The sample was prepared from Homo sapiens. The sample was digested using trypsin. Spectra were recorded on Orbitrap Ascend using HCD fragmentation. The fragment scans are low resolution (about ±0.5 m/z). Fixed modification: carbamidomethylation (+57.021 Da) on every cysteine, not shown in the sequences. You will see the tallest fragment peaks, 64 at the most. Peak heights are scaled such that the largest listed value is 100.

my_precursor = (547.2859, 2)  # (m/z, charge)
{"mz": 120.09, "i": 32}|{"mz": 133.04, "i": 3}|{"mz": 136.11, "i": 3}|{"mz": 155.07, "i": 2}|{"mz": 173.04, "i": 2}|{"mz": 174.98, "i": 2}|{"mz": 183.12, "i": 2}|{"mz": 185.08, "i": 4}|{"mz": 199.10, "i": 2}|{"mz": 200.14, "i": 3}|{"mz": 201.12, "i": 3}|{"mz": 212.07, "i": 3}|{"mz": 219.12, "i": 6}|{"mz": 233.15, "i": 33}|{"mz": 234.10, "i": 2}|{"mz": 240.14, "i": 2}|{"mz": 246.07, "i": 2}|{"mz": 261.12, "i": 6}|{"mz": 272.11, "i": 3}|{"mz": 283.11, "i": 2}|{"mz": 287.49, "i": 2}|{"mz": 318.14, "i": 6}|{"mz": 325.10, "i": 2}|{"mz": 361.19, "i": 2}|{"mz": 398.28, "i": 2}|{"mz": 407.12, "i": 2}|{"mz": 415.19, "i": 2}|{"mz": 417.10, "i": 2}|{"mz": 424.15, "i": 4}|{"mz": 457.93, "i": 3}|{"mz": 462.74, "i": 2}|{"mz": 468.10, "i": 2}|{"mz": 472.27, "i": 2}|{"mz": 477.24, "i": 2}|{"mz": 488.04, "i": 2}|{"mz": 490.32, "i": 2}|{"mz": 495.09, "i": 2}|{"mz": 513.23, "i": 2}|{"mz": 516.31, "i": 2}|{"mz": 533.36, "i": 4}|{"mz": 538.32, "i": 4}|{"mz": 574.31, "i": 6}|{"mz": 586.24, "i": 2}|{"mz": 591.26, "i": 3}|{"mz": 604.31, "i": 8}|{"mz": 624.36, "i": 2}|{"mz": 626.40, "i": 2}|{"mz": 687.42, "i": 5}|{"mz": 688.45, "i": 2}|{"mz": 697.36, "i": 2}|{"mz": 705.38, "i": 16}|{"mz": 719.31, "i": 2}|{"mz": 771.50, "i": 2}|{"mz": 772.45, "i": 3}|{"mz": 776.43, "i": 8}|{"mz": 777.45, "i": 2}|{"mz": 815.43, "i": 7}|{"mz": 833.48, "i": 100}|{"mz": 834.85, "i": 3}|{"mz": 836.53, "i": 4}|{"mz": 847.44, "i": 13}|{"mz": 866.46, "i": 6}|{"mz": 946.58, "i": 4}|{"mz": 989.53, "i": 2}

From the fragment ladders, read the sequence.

The precursor ion at m/z 547.2859 carries charge 2+, so its neutral mass is 1092.557 Da.

Beginning at water plus a proton (19.018), read the y ions from the C-terminus:
y? 185.08: +166.06 = an unread stretch
y? 272.11: +87.03 = S
y? 604.31: +332.20 = an unread stretch
y? 705.38: +101.07 = T
y? 776.43: +71.05 = A
y? 833.48: +57.05 = G
y? 946.58: +113.10 = L/I
What remains between the final y ion and the whole peptide (MH+)? 146.98 = F

b series (read from the N-terminus; start 1.007, a proton):
b2 261.12: +260.11 = perhaps E + M, or F + L/I, or L/I + M(+15.99), or P + Y (order unknown)
b3 318.14: +57.02 = G
b5 490.32: +172.18 = perhaps A + T, or D + G (order unknown)

The steps fix FLGAT[332.20 Da]S[166.06 Da], where a mass stands for residues that they leave open. I and L are not distinguished.

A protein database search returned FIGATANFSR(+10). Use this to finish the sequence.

ANF weighs 332.148, for the gap of 332.20.
R(+10) weighs 166.109, for the gap of 166.06.
Its calculated mass is 1092.559 Da, and the precursor gives 1092.557.

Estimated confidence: very strong
Peak assignments:
185.08 → y1
233.15 → a2
261.12 → b2
272.11 → y2
318.14 → b3
490.32 → b5
516.31 → y4-NH3
538.32 → parent-H2O++
586.24 → y5-H2O
604.31 → y5
687.42 → y6-H2O
688.45 → y6-H2O iso1
705.38 → y6
776.43 → y7
777.45 → y7 iso1
815.43 → y8-H2O
833.48 → y8
946.58 → y9